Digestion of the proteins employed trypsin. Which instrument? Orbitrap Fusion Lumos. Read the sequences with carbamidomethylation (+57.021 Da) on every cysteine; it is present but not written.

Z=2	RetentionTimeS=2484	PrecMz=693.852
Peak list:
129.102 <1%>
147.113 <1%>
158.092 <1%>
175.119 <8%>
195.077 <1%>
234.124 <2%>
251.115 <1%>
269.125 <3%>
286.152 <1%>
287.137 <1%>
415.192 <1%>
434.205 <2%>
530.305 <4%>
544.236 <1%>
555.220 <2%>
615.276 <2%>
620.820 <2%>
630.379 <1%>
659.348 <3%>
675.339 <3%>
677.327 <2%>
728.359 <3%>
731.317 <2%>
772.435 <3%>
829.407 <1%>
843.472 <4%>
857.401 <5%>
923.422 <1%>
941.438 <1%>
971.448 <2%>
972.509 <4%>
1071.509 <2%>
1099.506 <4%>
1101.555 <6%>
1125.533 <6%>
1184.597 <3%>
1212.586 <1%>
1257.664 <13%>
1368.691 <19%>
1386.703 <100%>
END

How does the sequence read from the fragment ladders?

Precursor record: m/z 693.852 | charge 2+ | neutral mass 1385.689 Da.

y series, reading in from the C-terminus, initial value water plus a proton (19.018):
y1 175.119: +156.101 = R
y? 530.305: +355.186 = a gap of unknown composition
y? 659.348: +129.043 = E
y? 772.435: +113.087 = L/I
y? 843.472: +71.037 = A
y? 972.509: +129.037 = E
y? 1101.555: +129.046 = E
y? 1257.664: +156.109 = R
Taking the last y ion from MH+ leaves 129.03 = E

b ladder as read from the N-terminus, with a proton (1.007) as the base:
b2 286.152: +285.145 = a gap that fits E + R, or V + W (order open)
b3 415.192: +129.040 = E
b4 544.236: +129.044 = E
b5 615.276: +71.040 = A
b6 728.359: +113.083 = L/I
b7 857.401: +129.042 = E
b8 971.448: +114.047 = N
b9 1099.506: +128.058 = Q
b10 1212.586: +113.080 = L/I
(MH+ - H2O) less the final b ion: 156.10 = R

Match = EREEALENQIR, mass (calc.) = 1385.690 Da. Note that the steps do not separate L from I.

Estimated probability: 99%
Assigned peaks:
y1-NH3	158.092
y1	175.119
b2-NH3	269.125
b2	286.152
b3	415.192
y4	530.305
b4	544.236
b5	615.276
y10-NH3²⁺	620.820
y5	659.348
b6	728.359
y6	772.435
a7	829.407
y7	843.472
b7	857.401
b8	971.448
y8	972.509
a9	1071.509
b9	1099.506
y9	1101.555
a10	1184.597
b10	1212.586
y10	1257.664
precursor	1386.703